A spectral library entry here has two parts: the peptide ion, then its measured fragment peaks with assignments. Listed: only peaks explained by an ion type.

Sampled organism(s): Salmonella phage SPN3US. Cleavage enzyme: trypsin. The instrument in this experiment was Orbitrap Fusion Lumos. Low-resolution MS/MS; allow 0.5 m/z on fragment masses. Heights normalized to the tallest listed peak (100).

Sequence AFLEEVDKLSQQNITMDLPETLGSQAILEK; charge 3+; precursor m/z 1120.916
> 120.17   25 = imm(F)
> 129.13   28 = y1-H2O
> 147.18   29 = y1
> 191.19   45 = a2
> 219.11   82 = b2
> 258.10   26 = y2-H2O
> 276.24   43 = y2
> 332.16   54 = b3
> 389.17   85 = y3
> 423.19   29 = y8^2
> 461.17   49 = b4
> 502.28   39 = y4
> 567.22   22 = b10^2
> 573.32   42 = y5
> 590.25   45 = b5
> 643.50   67 = y12^2
> 684.32   24 = y6-NH3
> 689.26   35 = b6
> 701.29   23 = y6
> 752.08   44 = b13^2
> 788.39   34 = y7
> 808.43   31 = b14^2
> 845.39   95 = y8
> 846.37   57 = y8 M+1
> 958.46   34 = y9
> 959.46   23 = y9 M+1
> 1010.49   25 = y27^3
> 1027.42   22 = b9-H2O
> 1045.47   44 = b9
> 1046.52   35 = b9 M+1
> 1059.47   34 = y10
> 1060.42   29 = y10 M+1
> 1285.53   100 = y12
Confidence: confident, 99%

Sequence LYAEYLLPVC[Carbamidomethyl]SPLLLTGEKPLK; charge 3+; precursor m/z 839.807
> 129.16   44 = y1-H2O
> 136.13   88 = imm(Y)
> 147.15   20 = y1
> 249.16   100 = a2
> 277.16   77 = b2
> 348.17   30 = b3
> 357.16   79 = y3
> 358.18   17 = y3 M+1
> 449.26   22 = a4
> 477.20   35 = b4
> 485.39   18 = y4
> 640.23   17 = b5
> 671.38   18 = y6
> 728.64   23 = y13^2
> 772.47   24 = y7
> 826.35   39 = y15^2
> 883.45   22 = y16^2
> 885.47   26 = y8
> 998.52   16 = y9
> 1208.60   31 = y11
> 1209.60   19 = y11 M+1
Confidence: confident, 99%

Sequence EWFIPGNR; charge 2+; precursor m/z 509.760
> 120.18   59 = imm(F)
> 157.06   15 = y1-H2O
> 159.20   5 = imm(W)
> 175.17   17 = y1
> 222.14   6 = y4^2
> 288.15   19 = a2
> 298.17   16 = b2-H2O
> 316.19   19 = b2
> 346.17   6 = y3
> 426.22   18 = y4-NH3
> 443.24   100 = y4
> 444.25   5 = y4 M+1
> 445.18   9 = b3-H2O
> 463.15   4 = b3
> 556.26   18 = y5
> 685.39   5 = y6-H2O
> 703.34   32 = y6
> 704.32   4 = y6 M+1
Confidence: confident, 99%

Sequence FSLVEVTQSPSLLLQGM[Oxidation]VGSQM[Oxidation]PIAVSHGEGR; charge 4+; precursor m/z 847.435
> 120.15   14 = imm(F)
> 232.19   23 = y2
> 235.17   15 = b2
> 330.21   58 = b3-H2O
> 348.22   24 = b3
> 418.25   36 = y4
> 429.26   21 = b4-H2O
> 447.30   18 = b4
> 555.30   26 = y5
> 558.26   19 = b5-H2O
> 576.34   28 = b5
> 585.47   15 = y11^2
> 642.28   81 = y6
> 643.26   25 = y6 M+1
> 675.38   27 = b6
> 676.40   14 = b6 M+1
> 721.57   44 = y14^2
> 741.37   39 = y7
> 742.41   16 = y7 M+1
> 812.40   66 = y8
> 813.37   31 = y8 M+1
> 841.56   41 = b16-H2O^2
> 904.51   14 = b8
> 937.13   17 = y18^2
> 973.47   13 = b9-H2O or b18^2
> 991.46   14 = b9
> 993.67   16 = y19^2
> 1022.52   100 = y10
> 1023.50   63 = y10 M+1
Confidence: confident, 99%